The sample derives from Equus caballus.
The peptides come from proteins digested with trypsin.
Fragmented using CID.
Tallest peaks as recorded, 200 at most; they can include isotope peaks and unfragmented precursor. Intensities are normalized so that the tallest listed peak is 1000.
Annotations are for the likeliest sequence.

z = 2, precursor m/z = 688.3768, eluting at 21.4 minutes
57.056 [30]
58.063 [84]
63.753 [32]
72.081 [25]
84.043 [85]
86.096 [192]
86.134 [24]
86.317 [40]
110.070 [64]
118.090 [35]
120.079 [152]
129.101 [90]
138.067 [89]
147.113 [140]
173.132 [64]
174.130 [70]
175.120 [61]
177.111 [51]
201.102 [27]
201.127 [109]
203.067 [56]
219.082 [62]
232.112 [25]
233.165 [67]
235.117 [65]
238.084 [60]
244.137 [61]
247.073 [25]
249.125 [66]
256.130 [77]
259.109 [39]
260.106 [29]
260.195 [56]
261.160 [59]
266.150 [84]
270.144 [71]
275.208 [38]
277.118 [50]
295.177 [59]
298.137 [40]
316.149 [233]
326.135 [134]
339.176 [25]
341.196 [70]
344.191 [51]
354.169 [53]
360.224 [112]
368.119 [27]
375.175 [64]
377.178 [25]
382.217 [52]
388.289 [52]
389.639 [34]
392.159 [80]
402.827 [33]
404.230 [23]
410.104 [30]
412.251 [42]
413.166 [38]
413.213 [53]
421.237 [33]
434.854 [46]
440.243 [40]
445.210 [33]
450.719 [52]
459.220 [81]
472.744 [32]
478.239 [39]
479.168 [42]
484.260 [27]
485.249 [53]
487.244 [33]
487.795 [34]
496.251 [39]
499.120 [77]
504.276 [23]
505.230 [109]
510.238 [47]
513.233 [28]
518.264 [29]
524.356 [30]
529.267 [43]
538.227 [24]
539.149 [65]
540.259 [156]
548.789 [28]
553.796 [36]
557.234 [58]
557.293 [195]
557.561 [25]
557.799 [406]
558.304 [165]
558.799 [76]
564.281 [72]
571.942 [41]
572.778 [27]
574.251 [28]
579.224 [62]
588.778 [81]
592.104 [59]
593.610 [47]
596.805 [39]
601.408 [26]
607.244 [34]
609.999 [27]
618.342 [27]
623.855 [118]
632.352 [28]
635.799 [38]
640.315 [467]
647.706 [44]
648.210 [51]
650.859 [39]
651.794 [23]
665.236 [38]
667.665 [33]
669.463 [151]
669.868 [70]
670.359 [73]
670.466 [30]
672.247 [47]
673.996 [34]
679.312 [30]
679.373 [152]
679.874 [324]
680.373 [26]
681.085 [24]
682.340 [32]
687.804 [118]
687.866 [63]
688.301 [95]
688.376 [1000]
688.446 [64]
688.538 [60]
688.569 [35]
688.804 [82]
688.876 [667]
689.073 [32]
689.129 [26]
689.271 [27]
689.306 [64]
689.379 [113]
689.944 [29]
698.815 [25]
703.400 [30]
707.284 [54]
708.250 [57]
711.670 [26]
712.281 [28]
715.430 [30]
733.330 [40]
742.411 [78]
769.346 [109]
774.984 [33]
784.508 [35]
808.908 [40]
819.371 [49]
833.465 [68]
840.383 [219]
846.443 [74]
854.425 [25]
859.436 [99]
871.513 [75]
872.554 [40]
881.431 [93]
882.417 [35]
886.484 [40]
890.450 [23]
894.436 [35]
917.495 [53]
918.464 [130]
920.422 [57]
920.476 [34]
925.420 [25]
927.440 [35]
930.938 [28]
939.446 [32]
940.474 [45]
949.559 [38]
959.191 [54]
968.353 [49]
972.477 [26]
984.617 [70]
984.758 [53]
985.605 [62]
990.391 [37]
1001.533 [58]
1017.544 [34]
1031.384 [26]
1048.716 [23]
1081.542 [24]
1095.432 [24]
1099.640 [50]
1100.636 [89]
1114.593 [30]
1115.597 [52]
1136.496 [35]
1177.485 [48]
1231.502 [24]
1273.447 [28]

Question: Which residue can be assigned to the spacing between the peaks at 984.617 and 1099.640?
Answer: The residue mass of aspartate (D) is 115.027, which matches the gap of 115.023.

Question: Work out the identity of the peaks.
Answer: 147.113 y1 +K, 275.208 y2 +K, 388.289 y3 +L, 669.463 y6 +PLA, 871.513 y8 +SD, 984.617 y9 +L, 1099.640 y10 +D, 623.855 y11^2 +F, 277.118 b2 +EF, 505.230 b4 +DL, 707.284 b6 +SD, 129.101 y1-18, 259.109 b2-18, 574.251 b5-18, 249.125 a2, 679.373 p-18^2, 679.874 p-17^2, 688.376 p^2, 298.137 internal DLS-18, 316.149 internal DLS, 84.043 imm(E-18), 86.096 imm(L/I), 120.079 imm(F), 670.466 y6 M+1, 680.373 p-17^2 M+1

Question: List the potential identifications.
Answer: EFDLSDPLALKK, probability 0.99

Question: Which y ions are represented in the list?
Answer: y1, y2, y3, y6, y8, y9, y10 and y11.

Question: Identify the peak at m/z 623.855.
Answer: m/z 623.855 = y11^2; the last 11 residues (FDLSDPLALKK), charge 2+.

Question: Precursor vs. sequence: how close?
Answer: Against the calculated m/z of 688.3770, the error is -0.3 ppm.